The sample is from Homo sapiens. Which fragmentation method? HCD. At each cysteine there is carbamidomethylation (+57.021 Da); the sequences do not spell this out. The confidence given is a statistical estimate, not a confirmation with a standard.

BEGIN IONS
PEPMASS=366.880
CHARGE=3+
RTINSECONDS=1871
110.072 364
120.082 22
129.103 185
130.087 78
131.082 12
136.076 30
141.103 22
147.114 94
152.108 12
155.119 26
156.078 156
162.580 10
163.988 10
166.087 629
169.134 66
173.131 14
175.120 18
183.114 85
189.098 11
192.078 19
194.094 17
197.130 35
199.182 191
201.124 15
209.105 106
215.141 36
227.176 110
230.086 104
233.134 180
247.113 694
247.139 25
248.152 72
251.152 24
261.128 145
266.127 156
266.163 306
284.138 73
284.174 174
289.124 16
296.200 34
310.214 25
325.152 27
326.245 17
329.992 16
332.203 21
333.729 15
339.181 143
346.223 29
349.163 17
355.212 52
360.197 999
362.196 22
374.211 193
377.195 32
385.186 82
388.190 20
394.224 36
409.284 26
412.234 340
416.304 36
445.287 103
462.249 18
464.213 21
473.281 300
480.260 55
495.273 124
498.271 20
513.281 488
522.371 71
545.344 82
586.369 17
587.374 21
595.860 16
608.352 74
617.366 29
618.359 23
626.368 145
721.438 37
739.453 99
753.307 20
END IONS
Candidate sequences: {"VM[+15.9949]ILITGAHK": "probable"}
Modified residues: oxidation on M2 | Theoretical neutral mass: 1097.6267 Da | Share of listed intensity explained: 74% | Bond coverage: 8 of 9 | Observed mass: 1097.618 Da | Stretches of unproven order: V1-M2
Annotated peaks: b3 (360.197), b2 (247.113), y5 (513.281), imm. H (110.072), y4 (412.234), y2-H2O (266.163), b4 (473.281), internal M[+15.9949]IL (374.211), internal IL-CO (199.182), y1-H2O (129.103), internal M[+15.9949]I-CO (233.134), y2 (284.174), internal GAH (266.127), internal M[+15.9949]I (261.128), y6 (626.368), y5-H2O (495.273), internal IL (227.176), internal AH (209.105), a4 (445.287), y7 (739.453), y1 (147.114), b2-CH4SO (183.114), y1-NH3 (130.087), y6-H2O (608.352), b5-CH4SO (522.371), y3 (355.212), y7-H2O (721.438), y4-H2O (394.224), internal IT (215.141), internal IT-H2O (197.130), b3-CH4SO (296.200), b4-CH4SO (409.284), a3 (332.203), b5 (586.369)